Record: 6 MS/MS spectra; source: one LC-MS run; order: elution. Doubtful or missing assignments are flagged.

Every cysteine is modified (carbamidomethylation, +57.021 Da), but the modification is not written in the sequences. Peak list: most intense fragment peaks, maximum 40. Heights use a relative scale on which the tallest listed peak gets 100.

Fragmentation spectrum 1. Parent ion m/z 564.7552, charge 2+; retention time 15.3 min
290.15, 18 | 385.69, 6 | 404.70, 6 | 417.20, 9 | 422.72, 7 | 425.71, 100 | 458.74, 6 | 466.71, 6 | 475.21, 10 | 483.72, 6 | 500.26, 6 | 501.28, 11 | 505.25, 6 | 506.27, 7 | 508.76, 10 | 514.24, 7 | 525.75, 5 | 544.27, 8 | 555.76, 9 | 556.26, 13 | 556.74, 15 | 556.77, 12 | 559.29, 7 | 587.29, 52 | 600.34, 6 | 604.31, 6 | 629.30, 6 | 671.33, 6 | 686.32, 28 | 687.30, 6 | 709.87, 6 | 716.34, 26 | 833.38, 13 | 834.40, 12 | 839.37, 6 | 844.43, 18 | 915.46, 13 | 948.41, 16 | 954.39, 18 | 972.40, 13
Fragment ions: 290.15 y2, 417.20 y7-NH3 2+, 425.71 y7 2+, 555.76 parent-H2O 2+, 556.26 parent-H2O 2+ isotope, 629.30 y5-NH3, 686.32 y6-NH3, 833.38 y7-NH3, 839.37 b7, 948.41 y8-NH3, 954.39 b8
Possible sequences: {"YDFGAREDR": "tentative, 60%"}

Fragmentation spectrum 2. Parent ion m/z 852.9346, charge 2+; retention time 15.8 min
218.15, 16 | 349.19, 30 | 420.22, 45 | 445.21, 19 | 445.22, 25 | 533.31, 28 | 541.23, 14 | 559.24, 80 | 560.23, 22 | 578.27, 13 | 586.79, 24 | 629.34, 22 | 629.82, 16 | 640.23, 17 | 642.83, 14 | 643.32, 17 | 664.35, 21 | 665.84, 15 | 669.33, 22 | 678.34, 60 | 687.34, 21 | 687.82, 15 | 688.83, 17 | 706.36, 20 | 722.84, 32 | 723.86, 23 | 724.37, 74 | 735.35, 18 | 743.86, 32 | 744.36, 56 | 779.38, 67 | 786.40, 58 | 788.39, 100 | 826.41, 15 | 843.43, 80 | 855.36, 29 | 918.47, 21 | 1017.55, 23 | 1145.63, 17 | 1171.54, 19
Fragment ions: no ion series assigned
Possible sequences: no confident match
Several fragments fit a peptide of similar m/z: KEGEDKVQEQIAMAK, charge 2, m/z 852.43; its peaks: 218.15 y2, 349.19 y3, 420.22 y4, 533.31 y5, 559.24 b5, 786.40 b7, 918.47 y8

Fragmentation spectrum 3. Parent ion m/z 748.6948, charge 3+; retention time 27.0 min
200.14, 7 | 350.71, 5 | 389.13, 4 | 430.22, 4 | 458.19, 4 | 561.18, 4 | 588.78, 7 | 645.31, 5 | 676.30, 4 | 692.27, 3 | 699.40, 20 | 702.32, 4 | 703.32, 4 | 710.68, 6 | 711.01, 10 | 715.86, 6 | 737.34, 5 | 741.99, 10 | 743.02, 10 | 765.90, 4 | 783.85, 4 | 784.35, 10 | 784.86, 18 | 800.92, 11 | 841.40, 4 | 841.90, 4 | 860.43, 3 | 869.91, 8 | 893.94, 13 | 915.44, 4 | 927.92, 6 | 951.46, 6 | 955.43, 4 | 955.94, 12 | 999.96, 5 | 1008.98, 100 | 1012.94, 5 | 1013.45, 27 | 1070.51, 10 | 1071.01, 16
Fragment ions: no ion series assigned
Possible sequences: not identified

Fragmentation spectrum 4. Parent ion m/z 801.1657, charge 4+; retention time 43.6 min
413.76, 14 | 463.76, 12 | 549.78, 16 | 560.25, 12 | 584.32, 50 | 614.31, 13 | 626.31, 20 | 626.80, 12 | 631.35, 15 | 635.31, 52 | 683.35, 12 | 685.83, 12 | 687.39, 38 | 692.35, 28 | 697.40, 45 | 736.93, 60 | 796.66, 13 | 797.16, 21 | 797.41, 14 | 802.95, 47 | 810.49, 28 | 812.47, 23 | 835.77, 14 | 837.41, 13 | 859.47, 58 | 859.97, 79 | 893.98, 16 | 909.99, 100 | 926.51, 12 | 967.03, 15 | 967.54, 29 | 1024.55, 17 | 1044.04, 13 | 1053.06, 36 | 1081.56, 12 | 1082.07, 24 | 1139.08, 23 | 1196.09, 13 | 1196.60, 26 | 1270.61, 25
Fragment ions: no ion series assigned
Possible sequences: none found

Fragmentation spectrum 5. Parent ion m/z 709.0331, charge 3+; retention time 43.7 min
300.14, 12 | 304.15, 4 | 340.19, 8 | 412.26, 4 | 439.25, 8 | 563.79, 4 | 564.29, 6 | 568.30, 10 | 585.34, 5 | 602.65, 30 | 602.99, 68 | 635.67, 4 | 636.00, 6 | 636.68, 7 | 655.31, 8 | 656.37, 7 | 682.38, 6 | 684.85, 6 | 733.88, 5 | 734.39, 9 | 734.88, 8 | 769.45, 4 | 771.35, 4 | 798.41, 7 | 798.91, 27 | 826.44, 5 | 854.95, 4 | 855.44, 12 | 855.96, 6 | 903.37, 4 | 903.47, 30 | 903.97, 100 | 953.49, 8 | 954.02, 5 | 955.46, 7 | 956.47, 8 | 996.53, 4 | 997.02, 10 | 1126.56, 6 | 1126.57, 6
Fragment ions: no ion series assigned
Possible sequences: unidentified

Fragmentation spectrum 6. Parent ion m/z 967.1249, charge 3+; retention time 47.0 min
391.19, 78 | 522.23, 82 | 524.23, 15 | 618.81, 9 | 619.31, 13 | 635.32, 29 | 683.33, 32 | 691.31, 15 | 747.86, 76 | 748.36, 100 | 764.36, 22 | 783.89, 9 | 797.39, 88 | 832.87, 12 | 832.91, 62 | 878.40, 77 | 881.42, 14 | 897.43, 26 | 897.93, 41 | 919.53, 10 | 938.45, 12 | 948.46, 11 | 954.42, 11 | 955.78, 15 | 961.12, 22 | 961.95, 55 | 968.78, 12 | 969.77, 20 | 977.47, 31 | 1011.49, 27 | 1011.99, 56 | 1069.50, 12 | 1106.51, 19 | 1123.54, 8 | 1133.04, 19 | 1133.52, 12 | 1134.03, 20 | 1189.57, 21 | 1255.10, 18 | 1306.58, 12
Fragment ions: no ion series assigned
Possible sequences: no peptide assigned

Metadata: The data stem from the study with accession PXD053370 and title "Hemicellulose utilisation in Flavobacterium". The origin of the sample is Flavobacterium sp. F52. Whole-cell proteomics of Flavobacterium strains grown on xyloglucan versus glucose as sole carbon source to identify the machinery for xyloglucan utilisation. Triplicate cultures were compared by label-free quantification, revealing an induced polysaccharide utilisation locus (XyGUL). Sample details: strain: DSM2064 (UW101); material: whole cells; medium: minimal A medium with xyloglucan. Enzyme used for proteolysis: trypsin. MS instrument: Orbitrap Fusion.